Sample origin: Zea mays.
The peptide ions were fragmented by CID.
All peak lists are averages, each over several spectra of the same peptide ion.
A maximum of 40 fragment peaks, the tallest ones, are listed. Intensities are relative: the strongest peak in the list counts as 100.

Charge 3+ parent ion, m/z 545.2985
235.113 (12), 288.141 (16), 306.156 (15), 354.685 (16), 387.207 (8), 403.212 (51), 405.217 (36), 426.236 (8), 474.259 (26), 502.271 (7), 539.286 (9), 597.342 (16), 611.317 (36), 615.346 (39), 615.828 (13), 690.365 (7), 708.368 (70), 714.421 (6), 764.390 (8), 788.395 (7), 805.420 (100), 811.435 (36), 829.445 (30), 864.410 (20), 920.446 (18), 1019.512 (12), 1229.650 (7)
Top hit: HPAVPIVDPPHAIDR - 99%
Mods: none | Chemical formula: C74H116N22O20 | Backbone bonds with an ion: 10 of 14 | Protein match: Inositol-tetrakisphosphate 1-kinase 1 (ITPK1, Q84Y01) | Protein positions: 87-101 | Stretches of unproven order: H1-P2, A12-R15
Ion assignments: 474.259 is y4 | 611.317 is y5 | 708.368 is y6 | 354.685 is y6++ | 805.420 is y7 | 403.212 is y7++ | 920.446 is y8 | 1019.512 is y9 | 1229.650 is y11 | 235.113 is b2 | 306.156 is b3 | 405.217 is b4 | 502.271 is b5 | 615.346 is b6 | 714.421 is b7 | 829.445 is b8 | 690.365 is y6-H2O | 788.395 is y7-NH3 | 288.141 is b3-H2O | 387.207 is b4-H2O | 597.342 is b6-H2O | 811.435 is b8-H2O | 539.286 is parent-H2O+++